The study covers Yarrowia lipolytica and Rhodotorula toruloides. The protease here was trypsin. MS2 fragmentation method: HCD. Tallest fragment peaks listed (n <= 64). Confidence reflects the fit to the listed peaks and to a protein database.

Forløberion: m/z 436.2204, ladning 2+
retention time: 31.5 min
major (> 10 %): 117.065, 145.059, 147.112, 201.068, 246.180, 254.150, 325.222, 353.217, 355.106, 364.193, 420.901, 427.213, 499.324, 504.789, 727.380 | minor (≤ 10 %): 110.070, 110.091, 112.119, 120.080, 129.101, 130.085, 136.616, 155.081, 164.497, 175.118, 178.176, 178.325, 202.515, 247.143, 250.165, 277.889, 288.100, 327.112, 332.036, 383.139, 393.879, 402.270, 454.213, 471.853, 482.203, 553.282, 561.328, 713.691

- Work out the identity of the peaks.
  y1 = 147.112, y2 = 246.180, y4 = 402.270, y5 = 499.324, y5++ = 250.165, y6 = 727.380, y6++ = 364.193, b2 = 145.059, y1-H2O = 129.101, y1-NH3 = 130.085, b3-H2O = 355.106, a2 = 117.065, precursor-H2O++ = 427.213, internal PG = 155.081, internal PGV = 254.150, internal PGVV = 353.217, internal C[Nethylmaleimide]PG = 383.139, internal C[Nethylmaleimide]PGV = 482.203

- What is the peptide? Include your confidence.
  GSC[Nethylmaleimide]PGVVK
P(correct): 0.99

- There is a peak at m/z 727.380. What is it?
  mz=727.380; ion=y6; description=the last 6 residues (CPGVVK), charge 1+

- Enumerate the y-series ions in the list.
  y1, y2, y4, y5 and y6.